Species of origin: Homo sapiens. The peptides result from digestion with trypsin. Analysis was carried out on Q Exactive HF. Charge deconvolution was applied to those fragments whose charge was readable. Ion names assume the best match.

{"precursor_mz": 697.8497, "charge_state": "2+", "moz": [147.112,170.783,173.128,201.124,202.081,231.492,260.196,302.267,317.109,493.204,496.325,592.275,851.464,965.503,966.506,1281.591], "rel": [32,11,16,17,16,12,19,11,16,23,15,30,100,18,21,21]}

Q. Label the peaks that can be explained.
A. 147.112: y1+, 260.196: y2+, 496.325: y4+, 851.464: y7+, 965.503: y8+, 1281.591: y11+, 201.124: b2+, 173.128: a2+, 202.081: int. SN, 317.109: int. SND, 493.204: int. PEEH, 592.275: int. PEEHV, 966.506: y8+ iso1

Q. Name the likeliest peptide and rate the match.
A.
#1 ISNDNPEEHVLK (prob. 0.99)

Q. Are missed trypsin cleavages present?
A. No missed sites.